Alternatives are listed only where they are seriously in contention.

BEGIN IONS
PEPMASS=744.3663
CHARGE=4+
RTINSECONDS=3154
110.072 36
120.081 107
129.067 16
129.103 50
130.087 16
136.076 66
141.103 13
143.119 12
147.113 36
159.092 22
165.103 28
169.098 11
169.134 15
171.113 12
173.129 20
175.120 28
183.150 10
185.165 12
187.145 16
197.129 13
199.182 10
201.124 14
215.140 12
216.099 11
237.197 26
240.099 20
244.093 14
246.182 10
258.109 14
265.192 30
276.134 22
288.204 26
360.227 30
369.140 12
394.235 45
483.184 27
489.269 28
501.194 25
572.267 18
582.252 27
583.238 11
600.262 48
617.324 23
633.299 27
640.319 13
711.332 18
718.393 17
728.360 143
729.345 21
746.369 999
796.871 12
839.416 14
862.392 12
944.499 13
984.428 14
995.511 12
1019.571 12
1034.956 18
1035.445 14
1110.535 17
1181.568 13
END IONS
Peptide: FQSLTQTLDFHYQALAN[Deamidated]GVAQHAEQR
How sure: fairly confident, 90%
Modified residues: deamidation on N17; Mass error: -0.3 ppm; Explained intensity: 13%; Bond coverage: 6 of 25; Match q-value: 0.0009; Observed mass: 2973.436 Da; Order not shown by the fragments: F1-Q2, S3-A16, G18-V19, A20-Q21, H22-Q25
Ion assignments: 110.072 immonium H, 120.081 immonium F, 136.076 immonium Y, 175.120 y(1), 276.134 b(2), 640.319 y(5), 796.871 b(13)-17^2, 839.416 y(7), 995.511 y(9), 1110.535 y(10)

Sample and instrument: Protease: trypsin. Precursors were fragmented using HCD.